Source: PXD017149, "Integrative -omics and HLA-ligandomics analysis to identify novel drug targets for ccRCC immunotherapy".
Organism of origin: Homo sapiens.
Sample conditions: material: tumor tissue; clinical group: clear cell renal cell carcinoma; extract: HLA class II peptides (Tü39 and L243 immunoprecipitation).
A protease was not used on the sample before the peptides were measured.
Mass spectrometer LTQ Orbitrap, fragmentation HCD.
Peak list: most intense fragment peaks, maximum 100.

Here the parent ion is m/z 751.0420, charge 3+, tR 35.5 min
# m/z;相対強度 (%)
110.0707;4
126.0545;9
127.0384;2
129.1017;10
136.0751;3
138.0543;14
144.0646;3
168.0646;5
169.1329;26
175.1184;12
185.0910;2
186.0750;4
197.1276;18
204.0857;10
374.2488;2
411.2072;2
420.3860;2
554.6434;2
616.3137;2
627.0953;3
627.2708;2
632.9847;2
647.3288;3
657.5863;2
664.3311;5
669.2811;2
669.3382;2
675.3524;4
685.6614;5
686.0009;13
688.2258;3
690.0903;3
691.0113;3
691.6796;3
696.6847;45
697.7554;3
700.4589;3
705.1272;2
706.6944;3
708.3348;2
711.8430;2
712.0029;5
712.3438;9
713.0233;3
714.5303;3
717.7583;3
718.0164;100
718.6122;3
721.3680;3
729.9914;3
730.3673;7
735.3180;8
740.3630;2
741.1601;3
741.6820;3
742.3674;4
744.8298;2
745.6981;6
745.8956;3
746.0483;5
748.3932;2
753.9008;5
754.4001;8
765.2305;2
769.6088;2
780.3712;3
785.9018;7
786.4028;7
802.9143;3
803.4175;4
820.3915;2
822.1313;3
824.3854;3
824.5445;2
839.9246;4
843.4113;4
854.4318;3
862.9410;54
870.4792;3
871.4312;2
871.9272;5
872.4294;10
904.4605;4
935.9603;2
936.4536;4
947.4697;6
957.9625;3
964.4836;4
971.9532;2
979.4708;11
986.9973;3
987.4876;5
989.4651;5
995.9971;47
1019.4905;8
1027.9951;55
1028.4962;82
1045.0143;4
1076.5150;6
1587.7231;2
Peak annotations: 175.1184: y1 | 374.2488: y3 | 785.9018: y13++ | 843.4113: y14++ | 871.9272: y15++ | 935.9603: y16++ | 979.4708: y17++ | 1027.9951: y18++ | 685.6614: y18+++ | 1076.5150: y19++ | 718.0164: y19+++ | 197.1276: b2 | 753.9008: y13-CH4SO++ | 839.9246: y15-CH4SO++ | 947.4697: y17-CH4SO++ | 995.9971: y18-CH4SO++ | 1019.4905: y18-NH3++ | 169.1329: a2 | 136.0751: Y immonium | 754.4001: y13-CH4SO++ isotope | 786.4028: y13++ isotope | 872.4294: y15++ isotope | 936.4536: y16++ isotope | 1028.4962: y18++ isotope
Assignment: VPPSQGDLEYQM[+15.9949]STTARAKR
ID confidence: very likely
Formula: C94H155N29O33S
Calculated mass: 2250.1063 Da
Matched intensity: 53%
Bond coverage: 9 of 19
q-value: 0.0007
Order not shown by the fragments: L8-R17, A18-K19